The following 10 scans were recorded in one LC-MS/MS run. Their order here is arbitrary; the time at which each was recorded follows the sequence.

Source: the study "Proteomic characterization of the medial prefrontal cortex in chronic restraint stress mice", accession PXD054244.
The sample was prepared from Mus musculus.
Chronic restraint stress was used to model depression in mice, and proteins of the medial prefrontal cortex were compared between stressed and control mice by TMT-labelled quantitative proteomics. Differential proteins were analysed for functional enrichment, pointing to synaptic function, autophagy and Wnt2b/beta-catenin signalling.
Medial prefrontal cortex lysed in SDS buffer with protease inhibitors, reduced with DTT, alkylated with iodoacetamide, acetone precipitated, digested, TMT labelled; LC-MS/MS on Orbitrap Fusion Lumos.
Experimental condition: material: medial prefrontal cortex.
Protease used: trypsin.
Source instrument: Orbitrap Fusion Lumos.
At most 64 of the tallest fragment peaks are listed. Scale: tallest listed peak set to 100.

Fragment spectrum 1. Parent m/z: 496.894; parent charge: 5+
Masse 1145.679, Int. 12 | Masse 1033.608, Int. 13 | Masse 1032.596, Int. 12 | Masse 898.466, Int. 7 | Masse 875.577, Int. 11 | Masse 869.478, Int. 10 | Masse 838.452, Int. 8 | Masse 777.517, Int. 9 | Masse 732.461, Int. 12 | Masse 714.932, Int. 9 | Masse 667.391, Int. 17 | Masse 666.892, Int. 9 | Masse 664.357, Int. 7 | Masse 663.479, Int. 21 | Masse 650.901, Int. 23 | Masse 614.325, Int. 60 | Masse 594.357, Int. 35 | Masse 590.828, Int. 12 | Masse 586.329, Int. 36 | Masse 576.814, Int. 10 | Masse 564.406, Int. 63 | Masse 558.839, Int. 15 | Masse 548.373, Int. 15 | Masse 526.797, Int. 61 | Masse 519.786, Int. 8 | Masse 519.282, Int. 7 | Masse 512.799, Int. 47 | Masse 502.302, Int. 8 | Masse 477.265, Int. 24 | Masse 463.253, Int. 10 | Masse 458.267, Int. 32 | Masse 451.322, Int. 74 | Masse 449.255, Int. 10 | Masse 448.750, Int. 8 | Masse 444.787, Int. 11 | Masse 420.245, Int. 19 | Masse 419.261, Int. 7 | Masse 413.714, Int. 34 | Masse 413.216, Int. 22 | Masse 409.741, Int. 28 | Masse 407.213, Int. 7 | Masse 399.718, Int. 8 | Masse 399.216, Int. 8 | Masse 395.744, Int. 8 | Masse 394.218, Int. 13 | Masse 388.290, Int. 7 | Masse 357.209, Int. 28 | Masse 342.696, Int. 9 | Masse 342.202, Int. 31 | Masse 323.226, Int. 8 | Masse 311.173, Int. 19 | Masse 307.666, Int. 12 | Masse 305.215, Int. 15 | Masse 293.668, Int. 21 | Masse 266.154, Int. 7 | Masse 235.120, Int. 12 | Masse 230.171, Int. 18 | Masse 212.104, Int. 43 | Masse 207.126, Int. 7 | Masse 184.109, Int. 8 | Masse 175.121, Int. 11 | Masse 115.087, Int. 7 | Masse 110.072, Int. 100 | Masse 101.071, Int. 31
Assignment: (tmtpro)-ERVEPHQLAIDRPSPK(tmtpro) (99%)
Fragment assignments: y1 at 451.322; y2 at 548.373; y4 at 732.461; y5(2+) at 444.787; y6(2+) at 502.302; y7(2+) at 558.839; y8(2+) at 594.357; y9(2+) at 650.901; y10(2+) at 714.932; b4(2+) at 409.741; b5(2+) at 458.267; b6(2+) at 526.797; b7(2+) at 590.828; b7(3+) at 394.218; b5-H2O(2+) at 449.255; imm. Q at 101.071; imm. H at 110.072; cleaved tag at 305.215
RT (min): 23.6

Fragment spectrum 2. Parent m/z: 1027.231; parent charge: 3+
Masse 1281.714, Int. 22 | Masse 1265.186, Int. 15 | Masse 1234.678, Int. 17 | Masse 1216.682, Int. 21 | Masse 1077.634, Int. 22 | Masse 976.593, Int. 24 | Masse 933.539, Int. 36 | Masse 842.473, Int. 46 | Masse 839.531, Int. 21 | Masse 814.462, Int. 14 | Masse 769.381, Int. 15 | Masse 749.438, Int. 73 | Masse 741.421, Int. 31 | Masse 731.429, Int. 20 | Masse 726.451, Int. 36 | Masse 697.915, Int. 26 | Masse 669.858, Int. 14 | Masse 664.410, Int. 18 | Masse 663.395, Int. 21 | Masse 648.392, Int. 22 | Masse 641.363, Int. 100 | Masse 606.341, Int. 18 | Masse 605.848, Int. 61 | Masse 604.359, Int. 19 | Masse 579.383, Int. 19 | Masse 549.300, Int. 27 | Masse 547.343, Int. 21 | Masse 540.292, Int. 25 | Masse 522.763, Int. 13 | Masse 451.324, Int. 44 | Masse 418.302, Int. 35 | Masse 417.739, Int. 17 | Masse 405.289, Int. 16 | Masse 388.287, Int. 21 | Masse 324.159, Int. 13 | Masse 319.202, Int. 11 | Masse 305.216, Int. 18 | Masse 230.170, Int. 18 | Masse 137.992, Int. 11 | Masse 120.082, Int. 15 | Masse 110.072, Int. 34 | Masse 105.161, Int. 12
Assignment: (tmtpro)-LETTPSITSPPENTMVTHLFQK(tmtpro) (99%)
Fragment assignments: y1 at 451.324; y2 at 579.383; y3 at 726.451; y4 at 839.531; y5 at 976.593; y6 at 1077.634; b1 at 418.302; b2 at 547.343; b3 at 648.392; b4 at 749.438; b6 at 933.539; b9 at 1234.678; b4-H2O at 731.429; b9-H2O at 1216.682; int PPE at 324.159; imm. H at 110.072; imm. F at 120.082; cleaved tag at 305.216
RT (min): 48.2

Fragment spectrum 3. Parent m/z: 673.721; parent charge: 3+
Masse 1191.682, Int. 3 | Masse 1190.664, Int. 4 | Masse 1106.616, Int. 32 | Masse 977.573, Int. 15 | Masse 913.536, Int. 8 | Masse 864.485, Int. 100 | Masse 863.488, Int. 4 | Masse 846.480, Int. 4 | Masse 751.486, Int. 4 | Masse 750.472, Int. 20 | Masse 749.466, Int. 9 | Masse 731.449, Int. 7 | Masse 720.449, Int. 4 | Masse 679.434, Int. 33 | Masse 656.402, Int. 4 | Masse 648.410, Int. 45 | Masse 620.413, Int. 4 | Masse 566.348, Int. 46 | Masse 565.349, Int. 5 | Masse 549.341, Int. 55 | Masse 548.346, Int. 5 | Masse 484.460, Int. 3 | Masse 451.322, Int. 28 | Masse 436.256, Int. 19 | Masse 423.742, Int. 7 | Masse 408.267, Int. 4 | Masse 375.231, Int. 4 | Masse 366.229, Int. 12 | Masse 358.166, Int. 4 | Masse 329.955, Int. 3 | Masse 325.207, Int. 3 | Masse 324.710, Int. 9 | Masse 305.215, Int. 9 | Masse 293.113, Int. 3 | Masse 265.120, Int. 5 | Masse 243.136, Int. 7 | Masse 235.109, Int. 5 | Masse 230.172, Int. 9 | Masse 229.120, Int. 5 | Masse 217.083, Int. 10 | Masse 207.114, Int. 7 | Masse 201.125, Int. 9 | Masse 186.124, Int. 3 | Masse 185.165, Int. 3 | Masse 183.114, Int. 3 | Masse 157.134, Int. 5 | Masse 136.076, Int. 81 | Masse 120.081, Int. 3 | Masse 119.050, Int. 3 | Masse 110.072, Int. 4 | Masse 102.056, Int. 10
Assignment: (tmtpro)-MLVTDLEYALDK(tmtpro) (99%)
Fragment assignments: y1 at 451.322; y2 at 566.348; y3 at 679.434; y4 at 750.472; y5 at 913.536; b1 at 436.256; b2 at 549.341; b3 at 648.410; b4 at 749.466; b5 at 864.485; b6 at 977.573; b7 at 1106.616; b4-H2O at 731.449; b5-H2O at 846.480; a1 at 408.267; a3 at 620.413; int VT-H2O at 183.114; int VT at 201.125; int YA-CO at 207.114; int TD at 217.083; int DL at 229.120; int YA at 235.109; int LE at 243.136; int EY-CO at 265.120; int EY at 293.113; int DLE at 358.166; imm. E at 102.056; imm. Y at 136.076; cleaved tag at 305.215
RT (min): 58.9

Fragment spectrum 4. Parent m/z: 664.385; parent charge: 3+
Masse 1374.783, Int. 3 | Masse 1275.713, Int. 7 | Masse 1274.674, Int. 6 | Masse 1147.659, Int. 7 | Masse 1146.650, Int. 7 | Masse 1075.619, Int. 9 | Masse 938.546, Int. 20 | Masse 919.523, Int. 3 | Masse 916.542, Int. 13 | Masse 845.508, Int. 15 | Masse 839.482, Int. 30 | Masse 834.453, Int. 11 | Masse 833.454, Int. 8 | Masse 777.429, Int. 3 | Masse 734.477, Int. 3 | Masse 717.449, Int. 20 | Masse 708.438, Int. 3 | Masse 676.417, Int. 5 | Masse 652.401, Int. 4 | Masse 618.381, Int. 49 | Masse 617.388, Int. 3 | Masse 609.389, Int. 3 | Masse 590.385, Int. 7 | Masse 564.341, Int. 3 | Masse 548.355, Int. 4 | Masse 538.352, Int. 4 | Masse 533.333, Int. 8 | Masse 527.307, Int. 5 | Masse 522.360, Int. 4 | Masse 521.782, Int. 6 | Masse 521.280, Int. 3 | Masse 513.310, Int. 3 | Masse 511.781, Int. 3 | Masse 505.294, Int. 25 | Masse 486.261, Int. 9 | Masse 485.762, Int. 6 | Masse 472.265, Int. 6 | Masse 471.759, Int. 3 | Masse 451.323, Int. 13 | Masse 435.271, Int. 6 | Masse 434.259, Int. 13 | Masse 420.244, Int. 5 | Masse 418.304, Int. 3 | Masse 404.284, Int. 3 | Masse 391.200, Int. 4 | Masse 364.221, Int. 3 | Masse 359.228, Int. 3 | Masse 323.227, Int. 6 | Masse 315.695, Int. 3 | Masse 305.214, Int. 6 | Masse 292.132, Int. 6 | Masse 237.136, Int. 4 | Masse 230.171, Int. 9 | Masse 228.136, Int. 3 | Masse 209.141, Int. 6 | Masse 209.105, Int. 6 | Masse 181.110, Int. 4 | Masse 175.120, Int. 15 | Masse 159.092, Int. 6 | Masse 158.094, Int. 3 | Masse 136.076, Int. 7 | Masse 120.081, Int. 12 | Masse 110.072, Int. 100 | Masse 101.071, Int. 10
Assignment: (tmtpro)-EALVQAHVYQLFLR (99%)
Fragment assignments: y1 at 175.120; y3 at 435.271; y4 at 548.355; y5 at 676.417; y6 at 839.482; y6(2+) at 420.244; y7 at 938.546; y8 at 1075.619; y9 at 1146.650; b1 at 434.259; b2 at 505.294; b3 at 618.381; b4 at 717.449; b5 at 845.508; b6 at 916.542; b7(2+) at 527.307; y1-NH3 at 158.094; a3 at 590.385; int AH-CO at 181.110; int AH at 209.105; int HV-CO at 209.141; int VQ at 228.136; int HV at 237.136; int YQ at 292.132; int VYQ at 391.200; imm. Q at 101.071; imm. H at 110.072; imm. F at 120.081; imm. Y at 136.076; cleaved tag at 305.214; y9 M+1 at 1147.659
RT (min): 50.0

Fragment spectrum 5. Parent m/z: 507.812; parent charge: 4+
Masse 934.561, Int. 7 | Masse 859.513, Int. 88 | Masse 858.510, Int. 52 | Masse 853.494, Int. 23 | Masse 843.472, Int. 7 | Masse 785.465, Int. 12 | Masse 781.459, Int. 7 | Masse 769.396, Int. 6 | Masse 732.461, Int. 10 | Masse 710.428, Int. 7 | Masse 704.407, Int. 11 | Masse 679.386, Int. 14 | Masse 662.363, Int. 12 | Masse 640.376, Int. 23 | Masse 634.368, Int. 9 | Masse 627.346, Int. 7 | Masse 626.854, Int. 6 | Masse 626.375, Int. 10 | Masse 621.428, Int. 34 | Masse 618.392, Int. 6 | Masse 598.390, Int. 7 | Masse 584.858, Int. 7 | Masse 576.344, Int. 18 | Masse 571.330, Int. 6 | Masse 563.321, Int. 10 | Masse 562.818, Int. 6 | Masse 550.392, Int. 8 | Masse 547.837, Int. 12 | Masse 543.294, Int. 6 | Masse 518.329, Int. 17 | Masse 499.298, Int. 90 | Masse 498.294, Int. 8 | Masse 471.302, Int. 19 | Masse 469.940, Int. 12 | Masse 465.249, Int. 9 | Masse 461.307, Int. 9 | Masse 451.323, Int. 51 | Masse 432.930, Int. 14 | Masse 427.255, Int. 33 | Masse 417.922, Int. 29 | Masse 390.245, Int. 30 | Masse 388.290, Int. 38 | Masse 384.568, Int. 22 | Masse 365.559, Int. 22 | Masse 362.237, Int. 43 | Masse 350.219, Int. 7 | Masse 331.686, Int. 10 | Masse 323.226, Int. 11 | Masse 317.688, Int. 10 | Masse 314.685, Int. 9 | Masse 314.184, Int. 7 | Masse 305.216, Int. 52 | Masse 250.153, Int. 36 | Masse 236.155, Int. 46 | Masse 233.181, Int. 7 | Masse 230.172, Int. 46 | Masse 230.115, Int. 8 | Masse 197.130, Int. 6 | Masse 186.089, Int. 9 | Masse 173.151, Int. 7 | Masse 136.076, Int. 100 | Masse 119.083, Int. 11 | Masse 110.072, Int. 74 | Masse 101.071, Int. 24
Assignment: (tmtpro)-GHYK(tmtpro)GQQIGK(tmtpro) (99%)
Fragment assignments: y1 at 451.323; y3 at 621.428; y6 at 934.561; b1 at 362.237; b2 at 499.298; b2(2+) at 250.153; b3 at 662.363; b3(2+) at 331.686; b4(2+) at 547.837; b4(3+) at 365.559; b5(2+) at 576.344; b5(3+) at 384.568; b6(2+) at 640.376; b6(3+) at 427.255; b7(2+) at 704.407; b7(3+) at 469.940; y4-NH3 at 732.461; a2 at 471.302; a3 at 634.368; int GQ at 186.089; int K(tmtpro)GQ at 618.392; int YK(tmtpro)GQ at 781.459; imm. Q at 101.071; imm. H at 110.072; imm. Y at 136.076; cleaved tag at 305.216
RT (min): 21.9

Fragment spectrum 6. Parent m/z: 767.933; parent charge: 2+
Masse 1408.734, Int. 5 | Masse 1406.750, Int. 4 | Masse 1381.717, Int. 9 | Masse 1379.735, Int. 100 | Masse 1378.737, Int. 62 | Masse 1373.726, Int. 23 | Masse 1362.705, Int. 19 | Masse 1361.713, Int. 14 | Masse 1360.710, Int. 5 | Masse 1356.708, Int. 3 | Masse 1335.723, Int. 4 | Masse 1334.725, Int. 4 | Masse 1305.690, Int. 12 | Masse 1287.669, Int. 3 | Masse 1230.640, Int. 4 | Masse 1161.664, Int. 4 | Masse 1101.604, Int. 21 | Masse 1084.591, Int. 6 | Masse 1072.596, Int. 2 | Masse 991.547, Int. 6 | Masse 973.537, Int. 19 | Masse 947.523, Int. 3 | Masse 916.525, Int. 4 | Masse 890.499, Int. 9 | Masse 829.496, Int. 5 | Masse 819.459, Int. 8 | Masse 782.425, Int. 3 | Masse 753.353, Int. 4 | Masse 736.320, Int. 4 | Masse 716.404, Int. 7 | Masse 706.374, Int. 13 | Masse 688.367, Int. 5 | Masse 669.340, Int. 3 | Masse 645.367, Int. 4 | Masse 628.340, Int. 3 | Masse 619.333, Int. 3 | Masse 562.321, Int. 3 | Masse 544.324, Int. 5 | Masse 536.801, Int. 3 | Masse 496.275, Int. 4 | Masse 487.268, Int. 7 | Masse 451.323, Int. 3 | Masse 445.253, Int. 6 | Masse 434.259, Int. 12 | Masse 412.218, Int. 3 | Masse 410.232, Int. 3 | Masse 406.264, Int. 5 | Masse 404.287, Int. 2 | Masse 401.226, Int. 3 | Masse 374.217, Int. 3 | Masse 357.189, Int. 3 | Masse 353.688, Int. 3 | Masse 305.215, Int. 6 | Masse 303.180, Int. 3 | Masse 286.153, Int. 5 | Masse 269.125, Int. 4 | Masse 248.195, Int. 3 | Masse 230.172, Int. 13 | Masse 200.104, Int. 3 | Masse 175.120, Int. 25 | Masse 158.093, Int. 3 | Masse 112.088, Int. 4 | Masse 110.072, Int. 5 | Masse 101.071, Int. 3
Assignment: (tmtpro)-EQGSLATVAAQR (99%)
Fragment assignments: y1 at 175.120; y2 at 303.180; y3 at 374.217; y4 at 445.253; y5 at 544.324; y6 at 645.367; y7 at 716.404; y8 at 829.496; y9 at 916.525; y10 at 973.537; y10(2+) at 487.268; y11 at 1101.604; b1 at 434.259; b2 at 562.321; b3 at 619.333; b4 at 706.374; b5 at 819.459; b6 at 890.499; b7 at 991.547; b9 at 1161.664; y1-NH3 at 158.093; y2-NH3 at 286.153; y3-NH3 at 357.189; y6-NH3 at 628.340; y11-NH3 at 1084.591; b4-H2O at 688.367; b8-H2O at 1072.596; a1 at 406.264; imm. Q at 101.071; imm. R-NH3 at 112.088; cleaved tag at 305.215
RT (min): 26.6

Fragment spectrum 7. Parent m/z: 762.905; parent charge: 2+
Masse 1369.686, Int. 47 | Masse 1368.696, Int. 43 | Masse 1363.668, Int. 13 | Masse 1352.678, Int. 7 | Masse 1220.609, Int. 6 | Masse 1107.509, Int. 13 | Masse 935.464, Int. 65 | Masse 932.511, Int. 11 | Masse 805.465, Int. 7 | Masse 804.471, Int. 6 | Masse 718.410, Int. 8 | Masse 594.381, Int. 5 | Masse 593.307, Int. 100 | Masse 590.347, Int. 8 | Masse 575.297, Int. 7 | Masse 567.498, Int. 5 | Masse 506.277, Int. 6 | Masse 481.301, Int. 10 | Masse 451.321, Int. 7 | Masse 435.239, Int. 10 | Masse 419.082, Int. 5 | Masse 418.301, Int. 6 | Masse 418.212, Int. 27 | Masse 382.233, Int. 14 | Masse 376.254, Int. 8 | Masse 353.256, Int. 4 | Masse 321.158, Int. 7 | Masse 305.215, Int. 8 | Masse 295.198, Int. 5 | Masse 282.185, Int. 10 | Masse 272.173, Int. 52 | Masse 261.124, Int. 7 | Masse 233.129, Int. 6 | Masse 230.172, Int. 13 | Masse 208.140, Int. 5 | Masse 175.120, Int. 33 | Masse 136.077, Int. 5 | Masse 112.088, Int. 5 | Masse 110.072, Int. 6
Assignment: (tmtpro)-LGDGAVDSAPYR (99%)
Fragment assignments: y1 at 175.120; y3 at 435.239; y4 at 506.277; y5 at 593.307; y9 at 935.464; y11 at 1107.509; b1 at 418.301; b3 at 590.347; b5 at 718.410; b7 at 932.511; y2-NH3 at 321.158; y3-NH3 at 418.212; y5-H2O at 575.297; int PY-CO at 233.129; int PY at 261.124; imm. R-NH3 at 112.088; imm. Y at 136.077; cleaved tag at 305.215
RT (min): 31.3

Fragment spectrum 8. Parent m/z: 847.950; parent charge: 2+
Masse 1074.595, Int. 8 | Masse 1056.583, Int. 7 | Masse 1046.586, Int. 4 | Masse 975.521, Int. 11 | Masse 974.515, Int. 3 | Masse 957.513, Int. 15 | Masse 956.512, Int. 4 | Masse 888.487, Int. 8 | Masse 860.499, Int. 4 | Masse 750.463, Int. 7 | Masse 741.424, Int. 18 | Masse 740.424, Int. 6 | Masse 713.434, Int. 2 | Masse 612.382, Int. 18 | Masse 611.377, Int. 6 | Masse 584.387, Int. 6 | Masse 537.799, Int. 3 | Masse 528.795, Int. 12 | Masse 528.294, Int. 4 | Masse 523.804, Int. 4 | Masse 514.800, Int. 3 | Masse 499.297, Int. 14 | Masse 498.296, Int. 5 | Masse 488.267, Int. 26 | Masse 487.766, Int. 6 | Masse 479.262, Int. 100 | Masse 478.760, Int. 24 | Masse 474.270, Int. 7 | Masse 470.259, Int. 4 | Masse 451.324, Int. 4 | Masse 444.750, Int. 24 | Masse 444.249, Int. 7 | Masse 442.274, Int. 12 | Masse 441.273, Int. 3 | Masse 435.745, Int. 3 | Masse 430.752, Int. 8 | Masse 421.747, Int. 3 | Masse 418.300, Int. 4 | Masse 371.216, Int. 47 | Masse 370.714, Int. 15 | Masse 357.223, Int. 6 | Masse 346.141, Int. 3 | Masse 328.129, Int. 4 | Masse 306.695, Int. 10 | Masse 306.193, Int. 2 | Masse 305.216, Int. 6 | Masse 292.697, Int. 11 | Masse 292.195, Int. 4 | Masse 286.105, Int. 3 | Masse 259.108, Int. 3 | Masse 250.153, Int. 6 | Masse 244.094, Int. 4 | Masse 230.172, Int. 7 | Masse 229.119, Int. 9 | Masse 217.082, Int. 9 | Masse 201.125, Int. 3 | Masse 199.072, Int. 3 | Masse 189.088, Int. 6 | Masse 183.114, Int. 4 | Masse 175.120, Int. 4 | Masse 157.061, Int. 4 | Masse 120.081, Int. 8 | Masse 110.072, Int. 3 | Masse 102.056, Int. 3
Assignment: (tmtpro)-HGIEFSVISSSEV (99%)
Fragment assignments: b1 at 442.274; b2 at 499.297; b3 at 612.382; b4 at 741.424; b5 at 888.487; b6 at 975.521; b6(2+) at 488.267; b7 at 1074.595; b7(2+) at 537.799; y2-H2O at 229.119; b6-H2O at 957.513; b6-H2O(2+) at 479.262; b7-H2O at 1056.583; b7-H2O(2+) at 528.795; a3 at 584.387; a4 at 713.434; a5 at 860.499; int IS-H2O at 183.114; int SE-CO at 189.088; int SE-H2O at 199.072; int IS at 201.125; int SE at 217.082; imm. E at 102.056; imm. H at 110.072; imm. F at 120.081; cleaved tag at 305.216
RT (min): 44.4

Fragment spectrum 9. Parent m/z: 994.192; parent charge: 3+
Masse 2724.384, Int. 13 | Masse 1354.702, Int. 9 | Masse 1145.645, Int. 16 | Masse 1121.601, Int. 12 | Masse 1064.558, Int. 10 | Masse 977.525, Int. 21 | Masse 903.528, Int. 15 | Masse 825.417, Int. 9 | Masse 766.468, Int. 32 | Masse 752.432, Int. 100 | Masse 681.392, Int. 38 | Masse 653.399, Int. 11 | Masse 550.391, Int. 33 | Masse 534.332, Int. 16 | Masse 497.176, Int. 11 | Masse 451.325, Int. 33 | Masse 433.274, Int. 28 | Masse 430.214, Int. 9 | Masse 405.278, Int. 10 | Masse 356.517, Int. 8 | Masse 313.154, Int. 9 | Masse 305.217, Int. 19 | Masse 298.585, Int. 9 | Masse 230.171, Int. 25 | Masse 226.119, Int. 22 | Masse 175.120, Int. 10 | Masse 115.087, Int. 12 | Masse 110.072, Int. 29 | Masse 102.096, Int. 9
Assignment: (tmtpro)-QTFAPQSGPQSSSDILEHTDVK(tmtpro) (99%)
Fragment assignments: y1 at 451.325; y2 at 550.391; y4 at 766.468; y5 at 903.528; y7 at 1145.645; b1 at 433.274; b3 at 681.392; b4 at 752.432; b6 at 977.525; b7 at 1064.558; b8 at 1121.601; a1 at 405.278; a3 at 653.399; int PQ at 226.119; int PQS at 313.154; imm. H at 110.072; cleaved tag at 305.217
RT (min): 36.3

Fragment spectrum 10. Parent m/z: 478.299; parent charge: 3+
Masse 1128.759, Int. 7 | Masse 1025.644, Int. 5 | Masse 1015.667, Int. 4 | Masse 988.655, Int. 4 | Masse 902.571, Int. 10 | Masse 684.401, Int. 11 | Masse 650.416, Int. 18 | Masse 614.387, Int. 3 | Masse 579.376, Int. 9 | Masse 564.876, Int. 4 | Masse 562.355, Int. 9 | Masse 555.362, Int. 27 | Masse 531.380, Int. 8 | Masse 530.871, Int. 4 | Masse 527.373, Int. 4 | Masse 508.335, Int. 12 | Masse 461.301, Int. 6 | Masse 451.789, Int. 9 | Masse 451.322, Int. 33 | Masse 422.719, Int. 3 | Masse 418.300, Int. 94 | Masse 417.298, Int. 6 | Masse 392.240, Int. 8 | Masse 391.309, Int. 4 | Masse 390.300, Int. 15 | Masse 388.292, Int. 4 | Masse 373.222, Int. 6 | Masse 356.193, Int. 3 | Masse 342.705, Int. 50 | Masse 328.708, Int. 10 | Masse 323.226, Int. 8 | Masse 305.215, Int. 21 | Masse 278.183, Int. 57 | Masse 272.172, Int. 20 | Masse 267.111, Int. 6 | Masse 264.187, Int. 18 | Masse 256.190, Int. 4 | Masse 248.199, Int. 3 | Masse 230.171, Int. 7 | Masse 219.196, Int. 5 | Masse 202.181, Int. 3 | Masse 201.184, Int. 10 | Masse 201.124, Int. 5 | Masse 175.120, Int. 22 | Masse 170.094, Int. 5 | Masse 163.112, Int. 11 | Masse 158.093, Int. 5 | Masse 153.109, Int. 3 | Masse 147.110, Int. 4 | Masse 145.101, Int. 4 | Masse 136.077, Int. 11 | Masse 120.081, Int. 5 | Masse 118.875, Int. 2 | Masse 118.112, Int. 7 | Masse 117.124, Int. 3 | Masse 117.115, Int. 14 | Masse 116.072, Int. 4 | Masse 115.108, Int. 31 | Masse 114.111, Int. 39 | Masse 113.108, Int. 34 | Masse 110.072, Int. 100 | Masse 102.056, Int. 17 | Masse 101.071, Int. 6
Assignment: (tmtpro)-LHEVAQK(tmtpro) (98%)
Fragment assignments: y1 at 451.322; y2 at 579.376; y3 at 650.416; b1 at 418.300; b2 at 555.362; b2(2+) at 278.183; b3 at 684.401; b3(2+) at 342.705; b4(2+) at 392.240; y2-NH3 at 562.355; a1 at 390.300; int HE at 267.111; imm. Q at 101.071; imm. E at 102.056; imm. H at 110.072; cleaved tag at 305.215
RT (min): 23.4